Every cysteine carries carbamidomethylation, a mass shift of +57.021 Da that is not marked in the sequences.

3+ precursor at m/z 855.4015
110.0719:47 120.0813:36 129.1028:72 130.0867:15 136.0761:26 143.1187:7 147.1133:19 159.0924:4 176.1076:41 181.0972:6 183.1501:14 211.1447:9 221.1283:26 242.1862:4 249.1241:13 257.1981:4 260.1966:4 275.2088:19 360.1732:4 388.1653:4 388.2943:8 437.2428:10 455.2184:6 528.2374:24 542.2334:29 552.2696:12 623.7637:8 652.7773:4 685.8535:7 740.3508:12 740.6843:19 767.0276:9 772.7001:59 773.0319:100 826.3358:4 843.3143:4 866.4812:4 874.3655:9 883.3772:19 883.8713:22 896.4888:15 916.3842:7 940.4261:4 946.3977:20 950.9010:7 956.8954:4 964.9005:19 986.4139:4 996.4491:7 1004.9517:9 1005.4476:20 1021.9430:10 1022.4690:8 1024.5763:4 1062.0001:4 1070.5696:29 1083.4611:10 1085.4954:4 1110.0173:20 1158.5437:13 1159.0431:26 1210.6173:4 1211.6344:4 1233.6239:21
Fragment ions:
| m/z | ion |
|---|---|
| 110.0719 | imm H |
| 120.0813 | imm F |
| 129.1028 | y(1)-H2O |
| 130.0867 | y(1)-NH3 |
| 136.0761 | imm Y |
| 147.1133 | y(1) |
| 221.1283 | a(2) |
| 249.1241 | b(2) |
| 257.1981 | y(2)-H2O |
| 275.2088 | y(2) |
| 388.2943 | y(3) |
| 437.2428 | internal PPLE |
| 455.2184 | internal PLED |
| 552.2696 | internal PPLED |
| 685.8535 | y(11)²⁺ |
| 740.3508 | y(18)³⁺ |
| 740.6843 | y(18)³⁺ M+1 |
| 772.7001 | y(19)³⁺ |
| 773.0319 | y(19)³⁺ M+1 |
| 866.4812 | y(7) |
| 940.4261 | y(15)²⁺ |
| 996.4491 | y(16)-NH3²⁺ |
| 1004.9517 | y(16)²⁺ |
| 1005.4476 | y(16)²⁺ M+1 |
| 1070.5696 | y(9) |
| 1110.0173 | y(18)²⁺ |
| 1158.5437 | y(19)²⁺ |
| 1159.0431 | y(19)²⁺ M+1 |
| 1233.6239 | y(10) |
Putative peptide: FTPPLEDSCFHYGFNSNYLKK [confident]
PTMs: only the fixed ones
Monoisotopic mass: 2563.1842 Da
Precursor error: -0.6 ppm
From protein: Epoxide hydrolase 1 (EPHX1, P07099)
Residues: 72-92
Observed mass: 2563.183 Da

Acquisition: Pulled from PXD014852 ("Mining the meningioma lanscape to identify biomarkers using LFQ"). The sample comes from Homo sapiens. The sample: material: brain tumor tissue; clinical group: meningioma. The digestion used trypsin. The mass spectrometer used was Q Exactive, with HCD as the fragmentation method.